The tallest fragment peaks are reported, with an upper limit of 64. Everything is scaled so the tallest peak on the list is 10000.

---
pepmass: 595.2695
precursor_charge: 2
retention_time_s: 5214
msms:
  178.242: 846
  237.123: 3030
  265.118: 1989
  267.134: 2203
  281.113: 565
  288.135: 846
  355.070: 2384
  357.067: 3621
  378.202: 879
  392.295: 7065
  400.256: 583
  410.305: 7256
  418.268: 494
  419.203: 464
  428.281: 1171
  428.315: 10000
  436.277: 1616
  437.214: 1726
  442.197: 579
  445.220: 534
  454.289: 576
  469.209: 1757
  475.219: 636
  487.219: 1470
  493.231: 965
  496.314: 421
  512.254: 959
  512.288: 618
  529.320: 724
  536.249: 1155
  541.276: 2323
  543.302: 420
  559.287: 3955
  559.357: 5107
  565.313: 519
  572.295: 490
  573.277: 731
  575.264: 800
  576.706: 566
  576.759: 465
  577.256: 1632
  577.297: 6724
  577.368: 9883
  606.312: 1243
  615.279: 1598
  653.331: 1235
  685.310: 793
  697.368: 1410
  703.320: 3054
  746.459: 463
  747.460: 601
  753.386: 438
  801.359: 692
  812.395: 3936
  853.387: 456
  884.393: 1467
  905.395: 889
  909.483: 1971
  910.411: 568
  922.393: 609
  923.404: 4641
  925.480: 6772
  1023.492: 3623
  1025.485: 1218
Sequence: TWTWQGYTF
Reliability: 0.99
Also possible: n/a
Formula: C59H72N12O15
Calculated mass: 1188.5240 Da
Intensity explained: 16%
Bonds covered: 5 of 8
From protein: Lysophosphatidylcholine acyltransferase 2 (LPCAT2, Q7L5N7)
Species: Homo sapiens
Measured neutral mass: 1188.524 Da
Peak assignments: 267.134 y2, 288.135 b2, 469.209 y4-18, 487.219 y4, 575.264 b4, 615.279 y5, 685.310 b5-18, 703.320 b5, 801.359 y6, 884.393 y7-18, 905.395 b7-18, 923.404 b7
Probable co-eluting peptide: TYLDIFRDF [z=2] - 265.118 b2, 281.113 y2, 378.202 b3, 437.214 y3, 493.231 b4, 606.312 b5, 697.368 y5, 753.386 b6, 812.395 y6, 909.483 b7, 925.480 y7

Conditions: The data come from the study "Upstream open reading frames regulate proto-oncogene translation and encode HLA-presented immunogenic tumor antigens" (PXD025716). Origin (species): Homo sapiens. The sample: material: CD34-enriched hematopoietic progenitor cells from mobilized blood; clinical group: benign (no hematological malignancy); extract: HLA class I peptides (W6/32 immunoaffinity); method: nano-LC-MS/MS, Orbitrap Fusion Lumos, CID, positive. No protease step here; the peptides were measured undigested. How were the ions fragmented? By CID.